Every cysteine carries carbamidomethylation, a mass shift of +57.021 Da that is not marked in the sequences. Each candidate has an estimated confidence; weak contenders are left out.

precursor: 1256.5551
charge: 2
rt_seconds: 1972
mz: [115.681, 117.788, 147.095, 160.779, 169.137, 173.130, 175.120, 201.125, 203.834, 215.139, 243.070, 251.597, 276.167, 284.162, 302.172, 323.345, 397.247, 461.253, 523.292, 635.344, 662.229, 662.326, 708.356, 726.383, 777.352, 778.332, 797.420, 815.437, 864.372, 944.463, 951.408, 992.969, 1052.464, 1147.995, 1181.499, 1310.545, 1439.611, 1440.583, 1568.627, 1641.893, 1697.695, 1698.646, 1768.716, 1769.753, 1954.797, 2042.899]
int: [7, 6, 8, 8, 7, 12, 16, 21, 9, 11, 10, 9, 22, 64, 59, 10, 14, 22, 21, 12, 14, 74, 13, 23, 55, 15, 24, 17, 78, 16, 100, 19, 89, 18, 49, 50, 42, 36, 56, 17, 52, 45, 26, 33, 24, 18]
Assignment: SLTLGSGQAEEEEETSSDNSGQTR (confidence 99%)
Molecular formula: C97H158N30O48 | Precursor error: +4.4 ppm | Residues whose order the peaks leave open: S1-L2, L4-Q8, N19-S20, G21-Q22
Fragment assignments:
y1+: 175.120
y2+: 276.167
y4+: 461.253
y6+: 662.326
y7+: 777.352
y8+: 864.372
y9+: 951.408
y10+: 1052.464
y11+: 1181.499
y12+: 1310.545
y13+: 1439.611
y14+: 1568.627
y15+: 1697.695
y16+: 1768.716
b2+: 201.125
b3+: 302.172
b9+: 815.437
b10+: 944.463
y22-NH3++: 1147.995
b3-H2O+: 284.162
b4-H2O+: 397.247
b8-H2O+: 726.383
b9-H2O+: 797.420
a2+: 173.130
internal LT: 215.139

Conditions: The analysed material came from Homo sapiens. Fragmentation type: HCD.